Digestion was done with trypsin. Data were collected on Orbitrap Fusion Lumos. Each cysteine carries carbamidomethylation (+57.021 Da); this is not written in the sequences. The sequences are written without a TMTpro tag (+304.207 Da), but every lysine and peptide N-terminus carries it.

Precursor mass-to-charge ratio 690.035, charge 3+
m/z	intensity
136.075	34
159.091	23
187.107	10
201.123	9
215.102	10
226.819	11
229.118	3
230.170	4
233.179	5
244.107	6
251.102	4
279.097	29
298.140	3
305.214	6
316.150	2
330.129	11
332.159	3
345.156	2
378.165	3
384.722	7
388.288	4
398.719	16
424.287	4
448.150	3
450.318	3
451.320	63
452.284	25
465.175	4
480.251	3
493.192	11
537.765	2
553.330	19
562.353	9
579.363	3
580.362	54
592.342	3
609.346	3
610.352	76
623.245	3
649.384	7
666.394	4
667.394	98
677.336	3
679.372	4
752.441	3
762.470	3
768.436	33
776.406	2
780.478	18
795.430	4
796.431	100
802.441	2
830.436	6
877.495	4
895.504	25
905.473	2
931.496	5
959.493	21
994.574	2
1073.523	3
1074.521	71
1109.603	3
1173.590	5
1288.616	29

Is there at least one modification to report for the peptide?
No, nothing to report.

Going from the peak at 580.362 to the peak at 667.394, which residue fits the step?
The gap is 87.032, which matches serine (S), residue mass 87.032.

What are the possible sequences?
FTGWYDVDLSEK
Certainty: firm

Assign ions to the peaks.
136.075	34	imm. Y
159.091	23	imm. W
187.107	10	int DV-CO
201.123	9	int LS
215.102	10	int DV
226.819	11	unassigned
229.118	3	int DL
230.170	4	unassigned
233.179	5	unassigned
244.107	6	int GW
251.102	4	int YD-CO
279.097	29	int YD
298.140	3	int DLS-H2O
305.214	6	tag ion
316.150	2	int DLS
330.129	11	int DVD
332.159	3	unassigned
345.156	2	int TGW
378.165	3	int YDV
384.722	7	unassigned
388.288	4	unassigned
398.719	16	unassigned
424.287	4	a1+
448.150	3	unassigned
450.318	3	unassigned
451.320	63	y1+
452.284	25	b1+
465.175	4	int WYD
480.251	3	unassigned
493.192	11	int YDVD
537.765	2	unassigned
553.330	19	b2+
562.353	9	y2-H2O+
579.363	3	unassigned
580.362	54	y2+
592.342	3	b3-H2O+
609.346	3	unassigned
610.352	76	b3+
623.245	3	unassigned
649.384	7	y3-H2O+
666.394	4	unassigned
667.394	98	y3+
677.336	3	unassigned
679.372	4	unassigned
752.441	3	unassigned
762.470	3	y4-H2O+
768.436	33	a4+
776.406	2	unassigned
780.478	18	y4+
795.430	4	unassigned
796.431	100	b4+
802.441	2	unassigned
830.436	6	unassigned
877.495	4	y5-H2O+
895.504	25	y5+
905.473	2	unassigned
931.496	5	a5+
959.493	21	b5+
994.574	2	y6+
1073.523	3	unassigned
1074.521	71	b6+
1109.603	3	y7+
1173.590	5	b7+
1288.616	29	b8+

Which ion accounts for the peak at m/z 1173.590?
m/z 1173.590 is b7+: the first 7 residues (FTGWYDV), charge 1+.